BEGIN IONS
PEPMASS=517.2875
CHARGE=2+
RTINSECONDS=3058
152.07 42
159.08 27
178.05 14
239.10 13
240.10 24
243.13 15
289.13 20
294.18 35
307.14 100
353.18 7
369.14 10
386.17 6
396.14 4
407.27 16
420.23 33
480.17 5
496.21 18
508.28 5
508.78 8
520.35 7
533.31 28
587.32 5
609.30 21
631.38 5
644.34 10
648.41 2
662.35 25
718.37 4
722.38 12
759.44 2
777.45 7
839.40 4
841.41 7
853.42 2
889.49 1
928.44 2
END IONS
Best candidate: QQEQILFK (0.99)
Calculated mass: 1032.5604 Da
Precursor error: +0.1 ppm
Bonds covered: 5 of 7
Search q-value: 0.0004
From protein: C3/C5 convertase (LOC106563698, A0A1S3L2E5)
Species: Salmo salar
Observed mass: 1032.560 Da
Marked peaks:
* 240.10 = b2-17
* 294.18 = y2
* 369.14 = b3-17
* 386.17 = b3
* 407.27 = y3
* 496.21 = b4-18
* 508.28 = precursor-18^2+
* 520.35 = y4
* 609.30 = b5-18
* 631.38 = y5-17
* 648.41 = y5
* 722.38 = b6-18
* 759.44 = y6-18
* 777.45 = y6

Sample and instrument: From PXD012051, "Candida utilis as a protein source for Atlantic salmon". Taxonomy: Salmo salar. Experimental condition: material: blood plasma. Proteins were proteolysed with trypsin. Mass spectrometer: Q Exactive.